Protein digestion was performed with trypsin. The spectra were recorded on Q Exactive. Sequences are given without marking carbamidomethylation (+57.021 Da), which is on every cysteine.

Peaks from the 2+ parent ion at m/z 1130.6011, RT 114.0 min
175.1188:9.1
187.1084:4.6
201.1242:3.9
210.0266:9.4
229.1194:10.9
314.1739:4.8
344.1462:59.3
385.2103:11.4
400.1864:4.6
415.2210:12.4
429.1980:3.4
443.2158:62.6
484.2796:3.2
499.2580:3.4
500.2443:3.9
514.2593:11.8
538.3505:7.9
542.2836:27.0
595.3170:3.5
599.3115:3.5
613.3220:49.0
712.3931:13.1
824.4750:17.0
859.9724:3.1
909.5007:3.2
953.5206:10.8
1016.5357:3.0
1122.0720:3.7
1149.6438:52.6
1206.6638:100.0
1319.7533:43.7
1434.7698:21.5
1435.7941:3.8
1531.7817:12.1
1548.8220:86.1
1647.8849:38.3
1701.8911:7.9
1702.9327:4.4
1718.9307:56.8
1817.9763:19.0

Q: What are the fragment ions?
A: 175.1188 = y(1) | 201.1242 = a(2) | 229.1194 = b(2) | 314.1739 = int DVV | 344.1462 = b(3) | 385.2103 = int DVVA | 400.1864 = int AVND | 415.2210 = a(4) | 443.2158 = b(4) | 538.3505 = y(4) | 542.2836 = b(5) | 595.3170 = b(6)-H2O | 613.3220 = b(6) | 712.3931 = b(7) | 824.4750 = y(7) | 859.9724 = y(16)++ | 909.5007 = y(17)++ | 953.5206 = y(8) | 1016.5357 = y(19)++ | 1149.6438 = y(10) | 1206.6638 = y(11) | 1319.7533 = y(12) | 1434.7698 = y(13) | 1531.7817 = y(14)-NH3 | 1548.8220 = y(14) | 1647.8849 = y(15) | 1701.8911 = y(16)-NH3 | 1718.9307 = y(16) | 1817.9763 = y(17)

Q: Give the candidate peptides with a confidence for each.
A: DIDVVAVNDLGPVETNAHLLR
Match confidence: confident, 99%
Competing matches: none

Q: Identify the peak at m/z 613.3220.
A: m/z 613.3220 is assigned as b(6), that is, the first 6 residues (DIDVVA), charge 1+.

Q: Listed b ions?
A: b2, b3, b4, b5, b6 and b7.

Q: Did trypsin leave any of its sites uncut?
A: There are none.